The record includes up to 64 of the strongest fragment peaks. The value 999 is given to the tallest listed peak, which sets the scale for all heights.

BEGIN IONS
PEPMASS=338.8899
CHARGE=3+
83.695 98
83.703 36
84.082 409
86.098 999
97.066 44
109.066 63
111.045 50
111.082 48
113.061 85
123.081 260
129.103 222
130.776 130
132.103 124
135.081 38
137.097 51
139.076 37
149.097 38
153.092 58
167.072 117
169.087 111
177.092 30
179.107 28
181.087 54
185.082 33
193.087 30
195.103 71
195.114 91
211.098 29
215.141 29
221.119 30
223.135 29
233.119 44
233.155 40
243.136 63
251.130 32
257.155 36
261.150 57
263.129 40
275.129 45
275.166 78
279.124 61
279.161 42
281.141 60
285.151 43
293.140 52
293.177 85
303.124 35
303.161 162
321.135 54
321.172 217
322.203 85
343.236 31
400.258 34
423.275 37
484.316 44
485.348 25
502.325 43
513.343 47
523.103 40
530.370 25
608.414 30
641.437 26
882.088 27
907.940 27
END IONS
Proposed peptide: KTLGIKLEL [0.99]
Mods: none
Calculated monoisotopic mass: 1013.6485 Da
Error: -0.6 ppm
Protein: Microtubule-actin cross-linking factor 1, isoforms 1/2/3/4/5 (MACF1, Q9UPN3)
Location: 2210-2218
Organism: Homo sapiens
Measured neutral mass: 1013.648 Da
Annotated peaks:
mz,ion
84.082,Imm-K-NH3
86.098,Imm-L/I
132.103,y1+
243.136,y2-H2O+
343.236,b3+
400.258,b4+
484.316,y4-H2O+
485.348,a5+
502.325,y4+
513.343,b5+
641.437,b6+

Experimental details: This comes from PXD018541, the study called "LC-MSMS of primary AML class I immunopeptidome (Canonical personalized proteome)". The sample was obtained from Homo sapiens. There was no protease digestion in this experiment. What were the spectra measured on? Q Exactive HF.